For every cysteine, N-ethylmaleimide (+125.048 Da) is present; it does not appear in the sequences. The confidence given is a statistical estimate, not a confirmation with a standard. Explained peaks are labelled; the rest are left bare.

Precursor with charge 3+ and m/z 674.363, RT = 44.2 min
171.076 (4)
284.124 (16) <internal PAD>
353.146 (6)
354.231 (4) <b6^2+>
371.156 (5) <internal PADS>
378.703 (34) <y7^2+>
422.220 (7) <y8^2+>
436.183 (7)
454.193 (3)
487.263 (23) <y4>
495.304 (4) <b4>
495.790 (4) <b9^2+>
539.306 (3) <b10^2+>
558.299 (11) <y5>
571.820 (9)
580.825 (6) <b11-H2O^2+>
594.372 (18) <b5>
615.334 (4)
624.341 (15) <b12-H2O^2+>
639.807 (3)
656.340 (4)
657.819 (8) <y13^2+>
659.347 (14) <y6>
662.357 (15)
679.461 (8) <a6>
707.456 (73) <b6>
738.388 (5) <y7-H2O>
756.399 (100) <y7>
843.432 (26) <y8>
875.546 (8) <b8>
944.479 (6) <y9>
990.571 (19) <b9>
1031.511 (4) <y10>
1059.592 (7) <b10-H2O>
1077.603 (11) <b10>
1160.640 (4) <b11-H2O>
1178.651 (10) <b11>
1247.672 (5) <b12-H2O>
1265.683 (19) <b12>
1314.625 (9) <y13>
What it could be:
  RPLQVIPADSTSPTAPNTR (confident, 99%)
PTMs: none | Formula: C86H145N27O29 | Calculated mass: 2020.0702 Da | Explained intensity: 90% | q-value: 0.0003 | Protein match: DNA repair protein RAD14 (FGENESH: predicted gene_8.248, A0A0K3CIR0) | Organism: Rhodotorula toruloides | Residues whose order the peaks leave open: R1-Q4, P7-A8, P16-R19

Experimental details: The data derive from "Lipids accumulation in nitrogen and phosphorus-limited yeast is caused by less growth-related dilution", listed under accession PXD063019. The study covers Yarrowia lipolytica and Rhodotorula toruloides. Sample details: strain: IFO0880; material: cells; method: label-free data-dependent acquisition, Orbitrap Fusion Lumos. Proteolytic enzyme: trypsin. The method of fragmentation was HCD.